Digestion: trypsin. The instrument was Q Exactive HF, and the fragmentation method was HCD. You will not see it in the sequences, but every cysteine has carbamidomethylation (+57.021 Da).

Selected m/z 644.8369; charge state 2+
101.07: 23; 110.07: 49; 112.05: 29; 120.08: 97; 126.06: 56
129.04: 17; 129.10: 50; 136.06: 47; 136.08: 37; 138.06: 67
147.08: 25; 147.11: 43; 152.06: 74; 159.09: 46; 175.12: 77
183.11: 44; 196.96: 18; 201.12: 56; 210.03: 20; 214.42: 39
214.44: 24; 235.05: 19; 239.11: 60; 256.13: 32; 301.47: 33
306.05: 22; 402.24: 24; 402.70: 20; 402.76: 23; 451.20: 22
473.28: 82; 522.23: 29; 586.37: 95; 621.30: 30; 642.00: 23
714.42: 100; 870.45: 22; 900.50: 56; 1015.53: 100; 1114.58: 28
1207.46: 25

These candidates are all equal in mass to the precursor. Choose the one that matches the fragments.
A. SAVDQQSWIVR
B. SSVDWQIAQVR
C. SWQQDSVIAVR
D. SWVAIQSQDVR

Candidate B, SSVDWQIAQVR. b and y ions with a match: 1 for A, 8 for B, 1 for C and 1 for D.

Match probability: 0.99
What each peak is: immonium Q = 101.07; a2+ = 147.08; immonium W = 159.09; y1+ = 175.12; b3-H2O+ = 256.13; y3+ = 402.24; y4+ = 473.28; y5+ = 586.37; y6+ = 714.42; y7+ = 900.50; y8+ = 1015.53; y9+ = 1114.58